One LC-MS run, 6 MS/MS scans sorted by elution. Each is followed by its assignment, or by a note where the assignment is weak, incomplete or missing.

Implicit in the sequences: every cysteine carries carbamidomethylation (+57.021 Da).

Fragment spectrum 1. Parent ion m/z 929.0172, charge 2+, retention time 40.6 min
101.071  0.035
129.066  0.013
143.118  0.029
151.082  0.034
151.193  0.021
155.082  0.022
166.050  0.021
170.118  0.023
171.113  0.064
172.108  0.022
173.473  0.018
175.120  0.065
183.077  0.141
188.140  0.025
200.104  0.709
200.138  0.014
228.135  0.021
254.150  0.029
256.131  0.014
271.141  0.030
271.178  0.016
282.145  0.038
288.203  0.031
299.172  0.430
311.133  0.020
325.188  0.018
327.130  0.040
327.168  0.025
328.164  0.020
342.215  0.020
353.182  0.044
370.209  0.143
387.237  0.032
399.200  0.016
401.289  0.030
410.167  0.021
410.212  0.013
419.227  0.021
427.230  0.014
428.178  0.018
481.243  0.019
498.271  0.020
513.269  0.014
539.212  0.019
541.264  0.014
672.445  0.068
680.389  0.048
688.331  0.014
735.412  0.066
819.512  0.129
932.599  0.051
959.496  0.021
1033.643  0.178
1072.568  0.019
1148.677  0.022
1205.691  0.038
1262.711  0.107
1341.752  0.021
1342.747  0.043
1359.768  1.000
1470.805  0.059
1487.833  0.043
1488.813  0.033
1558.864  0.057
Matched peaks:
ion	m/z
y1	175.120
y2	288.203
y3	401.289
y5	672.445
y6	819.512
y7	932.599
y8	1033.643
y9	1148.677
y10	1205.691
y11	1262.711
y12	1359.768
y12²⁺	680.389
y13	1487.833
y14	1558.864
b2	200.104
b3	299.172
b4	370.209
b5	498.271
y12-H2O	1341.752
y12-NH3	1342.747
y13-NH3	1470.805
y13-H2O²⁺	735.412
b2-NH3	183.077
b3-NH3	282.145
b4-NH3	353.182
b5-NH3	481.243
a2	172.108
a3	271.178
a4	342.215
internal VA-CO	143.118
internal PG	155.082
internal VA	171.113
internal QV-CO	200.138
internal QV	228.135
internal PGGD	327.130
internal FGK[hydroxyisobutyryl]	419.227
internal QVAQ	427.230
internal PGGDT	428.178
internal PGGDTI	541.264
Imm-Q	101.071
Proposed peptide: AQVAQPGGDTIFGK[hydroxyisobutyryl]IIR (fairly high)
PTMs: hydroxyisobutyrylation on K14 | Chemical formula: C83H137N23O25 | Intensity explained: 88% | Source protein: Adenosine 5'-monophosphoramidase HINT1 (Hint1, P70349)

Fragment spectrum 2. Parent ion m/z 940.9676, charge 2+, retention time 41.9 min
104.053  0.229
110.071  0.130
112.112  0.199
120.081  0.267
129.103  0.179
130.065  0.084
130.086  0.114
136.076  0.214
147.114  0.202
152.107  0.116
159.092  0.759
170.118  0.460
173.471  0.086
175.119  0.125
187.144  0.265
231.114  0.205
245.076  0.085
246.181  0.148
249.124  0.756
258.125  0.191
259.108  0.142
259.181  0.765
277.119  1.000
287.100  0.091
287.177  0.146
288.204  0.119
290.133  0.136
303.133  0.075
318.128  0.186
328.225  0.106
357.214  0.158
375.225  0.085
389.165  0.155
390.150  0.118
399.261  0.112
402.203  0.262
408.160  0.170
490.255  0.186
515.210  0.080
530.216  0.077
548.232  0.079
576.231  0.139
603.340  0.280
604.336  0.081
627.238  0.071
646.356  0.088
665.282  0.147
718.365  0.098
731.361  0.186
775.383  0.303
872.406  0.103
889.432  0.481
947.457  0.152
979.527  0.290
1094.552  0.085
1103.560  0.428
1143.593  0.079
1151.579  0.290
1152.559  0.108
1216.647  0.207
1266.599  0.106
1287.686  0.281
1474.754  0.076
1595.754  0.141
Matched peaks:
ion	m/z
y1	147.114
y2	246.181
y3	375.225
y4	490.255
y5	603.340
y6	718.365
y7	775.383
y8	889.432
y9	1103.560
y10	1216.647
y11	1287.686
b2	277.119
b3	408.160
b5	665.282
y1-H2O	129.103
y1-NH3	130.086
y3-H2O	357.214
y8-NH3	872.406
b2-H2O	259.108
b3-H2O	390.150
b4-H2O	576.231
a2	249.124
internal DE	245.076
internal WA	258.125
internal NGD	287.100
internal MW-CO	290.133
internal MW	318.128
internal LK[hydroxyisobutyryl]	328.225
internal MWA	389.165
internal ALK[hydroxyisobutyryl]	399.261
Imm-M	104.053
Imm-F	120.081
Imm-W	159.092
Proposed peptide: EFMWALK[hydroxyisobutyryl]NGDLDEVK (fairly high)
PTMs: hydroxyisobutyrylation on K7 | Chemical formula: C85H129N19O27S | Intensity explained: 61% | Source protein: Myotrophin (Mtpn, P62774)

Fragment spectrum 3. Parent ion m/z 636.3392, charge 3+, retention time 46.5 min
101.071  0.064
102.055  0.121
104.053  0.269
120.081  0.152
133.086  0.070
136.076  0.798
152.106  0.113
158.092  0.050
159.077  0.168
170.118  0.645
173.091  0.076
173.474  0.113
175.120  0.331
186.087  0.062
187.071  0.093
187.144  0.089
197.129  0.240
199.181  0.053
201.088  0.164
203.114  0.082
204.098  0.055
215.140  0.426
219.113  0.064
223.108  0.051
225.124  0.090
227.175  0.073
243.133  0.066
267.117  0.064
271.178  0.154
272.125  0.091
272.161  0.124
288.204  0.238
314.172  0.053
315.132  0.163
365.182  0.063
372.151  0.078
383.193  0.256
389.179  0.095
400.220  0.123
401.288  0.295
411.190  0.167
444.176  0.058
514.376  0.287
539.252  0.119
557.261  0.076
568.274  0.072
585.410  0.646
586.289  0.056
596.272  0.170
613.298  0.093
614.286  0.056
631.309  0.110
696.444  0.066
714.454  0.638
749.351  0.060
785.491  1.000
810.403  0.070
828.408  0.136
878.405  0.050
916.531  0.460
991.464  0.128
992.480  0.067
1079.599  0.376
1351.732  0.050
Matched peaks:
ion	m/z
y1	175.120
y2	288.204
y3	401.288
y4	514.376
y5	585.410
y6	714.454
y7	785.491
y8	916.531
y9	1079.599
b2	243.133
b5	557.261
b6	614.286
b7	828.408
b8	991.464
b14²⁺	810.403
y1-NH3	158.092
y2-NH3	271.178
y6-H2O	696.444
b2-H2O	225.124
b4-H2O	411.190
b5-H2O	539.252
b6-H2O	596.272
a1	102.055
a2	215.140
a6	586.289
internal DA-CO	159.077
internal AE-CO	173.091
internal QG	186.087
internal DA	187.071
internal LL-CO	199.181
internal AE	201.088
internal LL	227.175
internal AEA	272.125
internal GK[hydroxyisobutyryl]	272.161
internal EAL	314.172
internal DAQ	315.132
internal DAQG	372.151
internal QGK[hydroxyisobutyryl]	400.220
Imm-Q	101.071
Imm-M	104.053
Imm-Y	136.076
Proposed peptide: EIDAQGK[hydroxyisobutyryl]YMAEALLLR (fairly high)
PTMs: hydroxyisobutyrylation on K7 | Chemical formula: C84H139N21O27S | Intensity explained: 76%

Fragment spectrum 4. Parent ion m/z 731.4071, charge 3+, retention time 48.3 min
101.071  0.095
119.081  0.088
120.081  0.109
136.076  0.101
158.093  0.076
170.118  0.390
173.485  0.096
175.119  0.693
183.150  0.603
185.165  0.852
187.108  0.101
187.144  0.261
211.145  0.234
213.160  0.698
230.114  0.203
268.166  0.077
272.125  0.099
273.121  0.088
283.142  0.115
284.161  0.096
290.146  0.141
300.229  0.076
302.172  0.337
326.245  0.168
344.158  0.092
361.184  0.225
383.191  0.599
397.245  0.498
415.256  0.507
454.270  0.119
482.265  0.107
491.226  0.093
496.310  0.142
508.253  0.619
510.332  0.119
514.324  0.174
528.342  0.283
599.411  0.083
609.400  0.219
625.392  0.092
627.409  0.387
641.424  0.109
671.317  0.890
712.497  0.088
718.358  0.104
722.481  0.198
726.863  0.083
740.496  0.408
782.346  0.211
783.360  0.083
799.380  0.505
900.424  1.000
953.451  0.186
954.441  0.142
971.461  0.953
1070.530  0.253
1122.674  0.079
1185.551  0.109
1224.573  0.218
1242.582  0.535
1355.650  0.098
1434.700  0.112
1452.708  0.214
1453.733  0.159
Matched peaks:
ion	m/z
y1	175.119
y2	290.146
y3	361.184
y4	508.253
y5	671.317
y6	799.380
y7	900.424
y8	971.461
y9	1070.530
y10	1185.551
y11	1242.582
y13	1452.708
y13²⁺	726.863
b2	213.160
b3	326.245
b5	627.409
b6	740.496
b10	1122.674
y1-NH3	158.093
y2-NH3	273.121
y3-NH3	344.158
y4-NH3	491.226
y6-NH3	782.346
y8-H2O	953.451
y8-NH3	954.441
y11-H2O	1224.573
y13-H2O	1434.700
b5-H2O	609.400
b6-H2O	722.481
a2	185.165
a5	599.411
a6	712.497
internal LP-CO	183.150
internal LP	211.145
internal TQ	230.114
internal PIG	268.166
internal GDV	272.125
internal SK[hydroxyisobutyryl]-H2O	284.161
internal SK[hydroxyisobutyryl]	302.172
internal PIGD	383.191
internal LSK[hydroxyisobutyryl]-H2O	397.245
internal LSK[hydroxyisobutyryl]	415.256
internal PIGDV	482.265
internal ILSK[hydroxyisobutyryl]	528.342
Imm-Q	101.071
Imm-F	120.081
Imm-Y	136.076
Proposed peptide: VILSK[hydroxyisobutyryl]LPIGDVATQYFADR (fairly high)
PTMs: hydroxyisobutyrylation on K5 | Chemical formula: C101H162N24O30 | Intensity explained: 86% | Source protein: T-complex protein 1 subunit eta (Cct7, P80313)

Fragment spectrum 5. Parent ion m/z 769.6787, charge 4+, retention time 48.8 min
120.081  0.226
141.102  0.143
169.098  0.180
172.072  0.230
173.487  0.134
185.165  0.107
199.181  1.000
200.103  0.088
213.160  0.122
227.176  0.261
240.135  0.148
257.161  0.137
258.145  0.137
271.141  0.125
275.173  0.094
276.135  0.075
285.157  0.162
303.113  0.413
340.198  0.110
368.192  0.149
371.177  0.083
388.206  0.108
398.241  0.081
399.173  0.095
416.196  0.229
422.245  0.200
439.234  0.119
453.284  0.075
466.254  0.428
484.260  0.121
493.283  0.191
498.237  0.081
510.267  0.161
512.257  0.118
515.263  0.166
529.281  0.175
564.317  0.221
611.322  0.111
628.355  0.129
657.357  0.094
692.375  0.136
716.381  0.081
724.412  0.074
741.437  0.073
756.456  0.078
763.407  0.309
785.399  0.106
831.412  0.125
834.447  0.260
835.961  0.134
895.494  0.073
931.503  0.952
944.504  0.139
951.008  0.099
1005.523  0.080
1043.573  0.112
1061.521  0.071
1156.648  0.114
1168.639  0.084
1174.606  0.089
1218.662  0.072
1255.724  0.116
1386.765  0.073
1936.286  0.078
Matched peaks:
ion	m/z
y2	275.173
y3	422.245
y4	493.283
y5	564.317
y6	692.375
y7	763.407
y8	834.447
y9	931.503
y9²⁺	466.254
y18²⁺	1005.523
b2	227.176
b4	398.241
b5	529.281
b7	741.437
y2-H2O	257.161
y2-NH3	258.145
b5-NH3	512.257
b7-NH3	724.412
a2	199.181
internal PA-CO	141.102
internal PA	169.098
internal GN	172.072
internal IV-CO	185.165
internal AQ	200.103
internal IV	213.160
internal PAA	240.135
internal AAQ	271.141
internal FQ	276.135
internal LGN	285.157
internal GNM	303.113
internal PAAQ	368.192
internal LGNM	416.196
internal PAAQA	439.234
internal PAAQAA	510.267
Imm-F	120.081
Proposed peptide: LLGNMIVIVLGHHLGK[hydroxyisobutyryl]DFTPAAQAAFQK (very low)

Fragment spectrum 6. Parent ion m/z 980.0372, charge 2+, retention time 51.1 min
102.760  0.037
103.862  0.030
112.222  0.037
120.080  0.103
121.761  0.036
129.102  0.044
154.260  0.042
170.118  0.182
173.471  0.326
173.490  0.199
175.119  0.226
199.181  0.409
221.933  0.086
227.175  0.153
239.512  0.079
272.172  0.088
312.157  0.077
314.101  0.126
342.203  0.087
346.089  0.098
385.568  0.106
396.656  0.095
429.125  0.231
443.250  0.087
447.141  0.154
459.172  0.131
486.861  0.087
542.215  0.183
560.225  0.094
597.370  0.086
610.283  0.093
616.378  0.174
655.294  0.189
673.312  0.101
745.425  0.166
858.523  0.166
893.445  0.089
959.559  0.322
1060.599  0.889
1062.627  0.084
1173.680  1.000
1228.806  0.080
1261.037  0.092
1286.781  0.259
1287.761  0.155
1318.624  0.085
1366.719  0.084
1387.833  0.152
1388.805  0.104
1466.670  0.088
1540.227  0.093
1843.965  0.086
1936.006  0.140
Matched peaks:
ion	m/z
y1	175.119
y4	616.378
y5	745.425
y7	959.559
y8	1060.599
y9	1173.680
y10	1286.781
y11	1387.833
b2	227.175
b3	342.203
b6	673.312
b6-H2O	655.294
a2	199.181
internal DDD	346.089
internal DTII	443.250
internal LDDD	459.172
Proposed peptide: ILDDDTIITTLENLK[hydroxyisobutyryl]R (fairly high)
PTMs: hydroxyisobutyrylation on K15 | Chemical formula: C85H147N21O31 | Intensity explained: 53% | Source protein: Cytoplasmic dynein 1 heavy chain 1 (Dync1h1, Q9JHU4)

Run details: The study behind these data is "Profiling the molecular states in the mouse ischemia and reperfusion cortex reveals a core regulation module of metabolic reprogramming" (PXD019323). Sampled organism(s): Mus musculus. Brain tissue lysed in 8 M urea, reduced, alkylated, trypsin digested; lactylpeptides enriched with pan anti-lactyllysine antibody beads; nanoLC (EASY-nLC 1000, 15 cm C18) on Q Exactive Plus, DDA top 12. The digesting enzyme was trypsin. Tandem mass spectra were obtained on Q Exactive Plus by means of HCD fragmentation.